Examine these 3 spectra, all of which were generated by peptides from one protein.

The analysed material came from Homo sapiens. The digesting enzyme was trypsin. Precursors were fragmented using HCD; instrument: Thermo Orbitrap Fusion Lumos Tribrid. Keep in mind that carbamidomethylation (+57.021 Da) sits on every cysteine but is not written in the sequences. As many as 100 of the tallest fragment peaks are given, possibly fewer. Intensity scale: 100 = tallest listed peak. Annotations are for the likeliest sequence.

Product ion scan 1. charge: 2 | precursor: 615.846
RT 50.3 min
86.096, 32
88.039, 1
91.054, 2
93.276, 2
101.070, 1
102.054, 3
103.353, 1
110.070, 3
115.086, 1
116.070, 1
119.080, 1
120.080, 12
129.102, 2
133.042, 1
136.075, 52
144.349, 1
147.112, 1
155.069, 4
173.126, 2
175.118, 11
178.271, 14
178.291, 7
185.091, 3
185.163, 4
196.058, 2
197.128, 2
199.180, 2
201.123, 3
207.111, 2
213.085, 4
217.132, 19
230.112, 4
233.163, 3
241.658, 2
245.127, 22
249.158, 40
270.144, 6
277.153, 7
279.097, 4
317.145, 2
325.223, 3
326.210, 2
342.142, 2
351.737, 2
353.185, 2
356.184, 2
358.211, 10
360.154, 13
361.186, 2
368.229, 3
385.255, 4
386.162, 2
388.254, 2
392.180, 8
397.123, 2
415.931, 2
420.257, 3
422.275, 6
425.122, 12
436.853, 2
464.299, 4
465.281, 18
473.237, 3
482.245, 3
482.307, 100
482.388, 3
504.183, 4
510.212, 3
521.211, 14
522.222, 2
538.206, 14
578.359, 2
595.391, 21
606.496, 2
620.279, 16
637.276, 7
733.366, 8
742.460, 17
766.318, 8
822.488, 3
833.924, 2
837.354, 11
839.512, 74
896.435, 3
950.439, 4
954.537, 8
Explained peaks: 175.118: y1; 385.255: y3; 482.307: y4; 595.391: y5; 742.460: y6; 839.512: y7; 420.257: y7²⁺; 954.537: y8; 277.153: b2; 392.180: b3; 368.229: y3-NH3; 464.299: y4-H2O; 465.281: y4-NH3; 578.359: y5-NH3; 822.488: y7-NH3; 249.158: a2; 185.091: internal DP-CO; 213.085: internal DP; 217.132: internal PF-CO; 245.127: internal PF; 279.097: internal YD; 358.211: internal PFL; 360.154: internal DPF; 473.237: internal DPFL; 86.096: immonium L/I; 88.039: immonium D; 120.080: immonium F; 136.075: immonium Y
Ranking:
- LYDPFLPPLR: confident

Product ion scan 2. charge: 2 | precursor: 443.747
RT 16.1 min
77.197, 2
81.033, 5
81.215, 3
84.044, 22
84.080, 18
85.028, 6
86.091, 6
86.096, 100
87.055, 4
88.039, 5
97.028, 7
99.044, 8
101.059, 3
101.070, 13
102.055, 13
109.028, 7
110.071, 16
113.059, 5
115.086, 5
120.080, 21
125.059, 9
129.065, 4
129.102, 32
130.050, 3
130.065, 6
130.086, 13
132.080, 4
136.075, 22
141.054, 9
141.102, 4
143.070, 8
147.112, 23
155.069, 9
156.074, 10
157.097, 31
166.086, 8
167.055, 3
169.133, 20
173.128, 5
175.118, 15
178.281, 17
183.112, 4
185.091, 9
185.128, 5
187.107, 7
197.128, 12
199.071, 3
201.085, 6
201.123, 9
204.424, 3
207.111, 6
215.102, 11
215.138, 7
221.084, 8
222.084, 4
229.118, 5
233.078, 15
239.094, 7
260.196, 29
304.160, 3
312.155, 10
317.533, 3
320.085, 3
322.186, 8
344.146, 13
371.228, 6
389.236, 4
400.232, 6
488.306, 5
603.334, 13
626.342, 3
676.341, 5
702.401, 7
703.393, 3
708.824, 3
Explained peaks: 147.112: y1; 260.196: y2; 389.236: y3; 488.306: y4; 603.334: y5; 702.401: y6; 400.232: y7²⁺; 185.091: b2; 129.102: y1-H2O; 130.086: y1-NH3; 371.228: y3-H2O; 157.097: a2; 312.155: internal PVD; 344.146: internal DVE; 84.044: immonium E-H2O; 84.080: immonium K-NH3; 86.096: immonium L/I; 88.039: immonium D; 102.055: immonium E
Ranking:
- SPVDVELK: confident

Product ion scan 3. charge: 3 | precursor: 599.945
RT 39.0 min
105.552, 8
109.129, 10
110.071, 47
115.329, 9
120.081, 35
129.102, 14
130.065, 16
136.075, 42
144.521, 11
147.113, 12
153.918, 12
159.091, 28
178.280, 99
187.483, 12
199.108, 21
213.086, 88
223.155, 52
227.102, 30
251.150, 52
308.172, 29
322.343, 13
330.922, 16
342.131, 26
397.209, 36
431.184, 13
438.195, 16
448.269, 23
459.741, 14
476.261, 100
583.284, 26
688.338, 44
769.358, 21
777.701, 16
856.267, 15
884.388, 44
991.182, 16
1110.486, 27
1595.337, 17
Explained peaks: 147.113: y1; 397.209: y3; 199.108: y3²⁺; 583.284: y4; 769.358: y5; 884.388: y6; 1110.486: y8; 251.150: b2; 308.172: b3; 476.261: b5; 688.338: b7; 129.102: y1-H2O; 223.155: a2; 448.269: a5; 213.086: internal PD; 227.102: internal PE; 342.131: internal DPE; 110.071: immonium H; 136.075: immonium Y; 159.091: immonium W
Ranking:
- HIGPAPDPEDWWSYK: confident

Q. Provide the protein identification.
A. Carbonic anhydrase-related protein 11 (CA11, O75493).

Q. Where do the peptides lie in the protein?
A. HIGPAPDPEDWWSYK (24-38), SPVDVELK (69-76), LYDPFLPPLR (79-88).

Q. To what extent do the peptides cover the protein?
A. They cover 10% of the protein, 33 of its 328 residues.